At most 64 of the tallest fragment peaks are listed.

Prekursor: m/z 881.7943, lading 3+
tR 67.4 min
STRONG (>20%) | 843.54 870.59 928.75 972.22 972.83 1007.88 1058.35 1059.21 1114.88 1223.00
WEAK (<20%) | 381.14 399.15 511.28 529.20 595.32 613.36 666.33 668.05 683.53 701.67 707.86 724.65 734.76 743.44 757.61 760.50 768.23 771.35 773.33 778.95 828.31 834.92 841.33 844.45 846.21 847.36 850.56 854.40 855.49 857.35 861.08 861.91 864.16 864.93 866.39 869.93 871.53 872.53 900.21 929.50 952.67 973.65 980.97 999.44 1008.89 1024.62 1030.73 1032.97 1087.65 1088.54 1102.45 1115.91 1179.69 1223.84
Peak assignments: y8 at 760.50, y11 +QAA at 1030.73, y19^2 at 843.54, y20^2 +I at 900.21, y21^2 +G at 928.75, y22^2 +S at 972.22, y23^2 +A at 1007.88, y24^2 +T at 1058.35, y25^2 +I at 1114.88, y27^2 +SE at 1223.00, b5 at 529.20, b4-NH3 at 399.15, b5-H2O at 511.28, b8-NH3 at 771.35, b9-NH3 at 828.31, b6-NH3 or y21-H2O^3 at 613.36, y12 or b11 at 1087.65
Top hit: QASEITASGIEAAANAAGQAAAQAASGKK
Certainty: 90%
Alternative assignments: n/a
Molecular formula: C108H183N35O42
Explained intensity: 46%
Bond coverage: 10 of 28
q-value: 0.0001
Order not fixed by the main ion series: Q1-A2, S3-E4, E11-G18, Q19-A21, A22-K29

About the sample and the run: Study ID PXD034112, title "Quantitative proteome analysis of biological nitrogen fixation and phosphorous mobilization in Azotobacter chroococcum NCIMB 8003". Sample conditions: organism: Azotobacter chroococcum; strain: NCIMB 8003; material: cells. The digesting enzyme was trypsin. Measured on Orbitrap Fusion (CID). Fragment tolerance: 0.5 m/z.